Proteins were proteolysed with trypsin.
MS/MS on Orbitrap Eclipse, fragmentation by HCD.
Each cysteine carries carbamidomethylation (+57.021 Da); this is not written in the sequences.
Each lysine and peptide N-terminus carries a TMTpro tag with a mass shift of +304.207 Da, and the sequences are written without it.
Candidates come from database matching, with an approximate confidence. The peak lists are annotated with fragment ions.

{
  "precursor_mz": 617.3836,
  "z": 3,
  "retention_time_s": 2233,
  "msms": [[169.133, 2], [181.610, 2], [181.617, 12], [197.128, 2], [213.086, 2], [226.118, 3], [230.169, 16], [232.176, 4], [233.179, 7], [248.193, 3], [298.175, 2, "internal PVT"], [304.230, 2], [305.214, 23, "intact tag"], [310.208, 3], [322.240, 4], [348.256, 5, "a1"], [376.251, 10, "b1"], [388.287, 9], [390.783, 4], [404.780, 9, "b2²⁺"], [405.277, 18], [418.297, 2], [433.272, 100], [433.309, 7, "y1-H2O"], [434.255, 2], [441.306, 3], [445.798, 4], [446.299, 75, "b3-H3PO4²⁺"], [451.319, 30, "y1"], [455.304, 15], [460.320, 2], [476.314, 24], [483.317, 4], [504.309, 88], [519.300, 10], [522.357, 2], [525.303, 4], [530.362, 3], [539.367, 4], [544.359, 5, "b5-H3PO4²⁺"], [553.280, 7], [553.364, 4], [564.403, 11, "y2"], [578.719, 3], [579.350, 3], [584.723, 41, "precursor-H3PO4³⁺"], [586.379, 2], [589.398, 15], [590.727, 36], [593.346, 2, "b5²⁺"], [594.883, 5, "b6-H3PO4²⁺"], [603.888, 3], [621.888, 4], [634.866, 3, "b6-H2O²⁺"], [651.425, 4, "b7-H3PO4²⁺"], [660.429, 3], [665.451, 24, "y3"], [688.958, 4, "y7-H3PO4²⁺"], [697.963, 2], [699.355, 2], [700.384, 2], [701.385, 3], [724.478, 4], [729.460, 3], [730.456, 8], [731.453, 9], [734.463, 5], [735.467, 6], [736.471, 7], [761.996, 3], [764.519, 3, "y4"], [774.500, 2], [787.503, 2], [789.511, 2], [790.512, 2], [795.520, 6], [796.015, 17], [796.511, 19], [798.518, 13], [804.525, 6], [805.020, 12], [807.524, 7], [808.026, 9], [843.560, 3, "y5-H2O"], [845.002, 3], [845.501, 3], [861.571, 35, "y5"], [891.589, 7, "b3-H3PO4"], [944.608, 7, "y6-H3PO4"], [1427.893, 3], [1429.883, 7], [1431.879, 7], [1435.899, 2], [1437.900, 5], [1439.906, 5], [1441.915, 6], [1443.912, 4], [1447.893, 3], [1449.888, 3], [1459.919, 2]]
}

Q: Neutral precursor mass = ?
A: It is 1849.129 Da, since (m/z − 1.00728) × 3 gives that value.

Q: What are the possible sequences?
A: AKT(ph)PVTLK
Confidence: 99%
Also possible: none

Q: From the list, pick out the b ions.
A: b1, b2 and b5.

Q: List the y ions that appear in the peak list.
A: y1, y2, y3, y4 and y5.

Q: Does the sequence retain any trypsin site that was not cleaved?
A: 1 altogether: after K2.

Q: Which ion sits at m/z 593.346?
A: m/z 593.346, ion b5²⁺, the first 5 residues (AKTPV), charge 2+.